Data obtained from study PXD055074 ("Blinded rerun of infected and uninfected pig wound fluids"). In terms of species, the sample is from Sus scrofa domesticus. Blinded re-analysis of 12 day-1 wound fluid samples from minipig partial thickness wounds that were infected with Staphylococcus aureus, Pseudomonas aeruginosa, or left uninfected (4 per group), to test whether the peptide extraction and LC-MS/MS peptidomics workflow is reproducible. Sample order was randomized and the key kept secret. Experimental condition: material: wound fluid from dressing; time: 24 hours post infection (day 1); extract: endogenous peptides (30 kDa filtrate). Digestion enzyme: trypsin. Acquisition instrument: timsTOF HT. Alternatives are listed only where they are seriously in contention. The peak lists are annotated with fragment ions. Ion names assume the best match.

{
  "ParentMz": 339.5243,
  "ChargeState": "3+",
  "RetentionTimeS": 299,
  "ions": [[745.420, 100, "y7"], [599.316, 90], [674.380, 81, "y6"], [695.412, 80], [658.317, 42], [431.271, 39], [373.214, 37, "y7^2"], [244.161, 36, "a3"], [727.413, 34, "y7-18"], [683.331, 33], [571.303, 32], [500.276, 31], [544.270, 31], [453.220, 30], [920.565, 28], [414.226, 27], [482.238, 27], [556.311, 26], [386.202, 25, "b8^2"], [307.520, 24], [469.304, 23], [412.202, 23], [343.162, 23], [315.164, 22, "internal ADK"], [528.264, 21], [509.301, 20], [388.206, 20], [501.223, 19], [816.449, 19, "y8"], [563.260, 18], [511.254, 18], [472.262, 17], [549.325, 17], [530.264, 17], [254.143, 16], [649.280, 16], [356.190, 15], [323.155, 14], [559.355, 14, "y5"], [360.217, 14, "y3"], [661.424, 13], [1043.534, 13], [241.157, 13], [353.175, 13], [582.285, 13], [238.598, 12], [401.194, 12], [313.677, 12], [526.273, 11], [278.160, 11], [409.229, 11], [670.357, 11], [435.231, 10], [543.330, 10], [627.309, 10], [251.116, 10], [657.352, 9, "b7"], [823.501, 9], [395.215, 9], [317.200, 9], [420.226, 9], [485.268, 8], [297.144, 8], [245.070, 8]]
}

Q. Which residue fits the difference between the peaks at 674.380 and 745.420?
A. gap=71.040; residue=alanine (A); residue mass=71.037

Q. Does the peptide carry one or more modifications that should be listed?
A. No, there is none to report.

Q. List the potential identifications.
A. LSAADKANVK - confident

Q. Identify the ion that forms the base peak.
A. m/z 745.420 = y7; the last 7 residues (ADKANVK), charge 1+.

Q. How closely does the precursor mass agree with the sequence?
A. The deviation from the calculated m/z of 339.5293 is -14.9 ppm.

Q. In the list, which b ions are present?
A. b7 and b8.